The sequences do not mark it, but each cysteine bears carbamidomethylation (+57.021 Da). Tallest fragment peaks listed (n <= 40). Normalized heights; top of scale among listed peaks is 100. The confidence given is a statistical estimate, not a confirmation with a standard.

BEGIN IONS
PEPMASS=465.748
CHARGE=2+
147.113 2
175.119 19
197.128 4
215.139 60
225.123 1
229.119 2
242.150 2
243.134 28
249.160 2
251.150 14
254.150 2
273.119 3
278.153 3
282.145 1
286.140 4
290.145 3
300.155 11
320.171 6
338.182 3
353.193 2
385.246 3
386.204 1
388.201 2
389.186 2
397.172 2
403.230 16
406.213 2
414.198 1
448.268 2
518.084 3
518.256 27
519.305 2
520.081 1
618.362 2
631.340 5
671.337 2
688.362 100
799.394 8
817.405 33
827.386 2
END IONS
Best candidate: LQ(deam)GIDLDR (almost certain)
PTMs: deamidation on Q2; Calculated monoisotopic mass: 929.4818 Da; Matched intensity: 83%; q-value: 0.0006
Interpreted peaks:
mz,ion
688.362,y6
215.139,a2
817.405,y7
243.134,b2
518.256,y4
175.119,y1
403.230,y3
300.155,b3
799.394,y7-H2O
631.340,y5
286.140,int. GID
273.119,y2-NH3
290.145,y2
671.337,y6-NH3
229.119,int. ID
282.145,b3-H2O
225.123,b2-H2O
386.204,y3-NH3

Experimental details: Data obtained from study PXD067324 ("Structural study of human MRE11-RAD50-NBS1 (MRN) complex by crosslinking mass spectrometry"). Sample from Homo sapiens. Digest: trypsin. Instrument: Orbitrap Exploris 480. Where isotope peaks gave a fragment's charge, it was converted to its singly charged m/z.